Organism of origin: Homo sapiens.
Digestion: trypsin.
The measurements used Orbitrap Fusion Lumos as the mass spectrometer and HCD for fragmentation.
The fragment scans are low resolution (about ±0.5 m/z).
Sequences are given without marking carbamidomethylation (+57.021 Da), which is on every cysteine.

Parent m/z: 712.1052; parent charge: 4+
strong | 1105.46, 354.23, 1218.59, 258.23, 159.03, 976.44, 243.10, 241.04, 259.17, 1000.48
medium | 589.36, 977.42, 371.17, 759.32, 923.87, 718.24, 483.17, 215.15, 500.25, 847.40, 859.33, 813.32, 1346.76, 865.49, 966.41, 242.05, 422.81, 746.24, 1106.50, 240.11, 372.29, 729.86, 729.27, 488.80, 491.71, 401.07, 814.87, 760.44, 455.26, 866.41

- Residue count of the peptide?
  Peptide length = 23 residues.

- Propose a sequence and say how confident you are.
  KKMQQNIQELEEQLEEEESARQK - 0.99

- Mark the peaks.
  589.36,y5+
718.24,y6+
847.40,y7+
976.44,y8+
488.80,y8++
1105.46,y9+
1218.59,y10+
1346.76,y11+
859.33,y14++
923.87,y15++
500.25,b8++
814.87,b13++
1000.48,b16++
240.11,b2-NH3+
491.71,b8-H2O++ or b8-NH3++
977.42,y8+ isotope
1106.50,y9+ isotope

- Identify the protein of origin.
  Myosin-9 (MYH9, P35579), residues 939 to 961.

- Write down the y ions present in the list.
  y5, y6, y7, y8, y9, y10, y11, y14 and y15.

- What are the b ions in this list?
  b8, b13 and b16.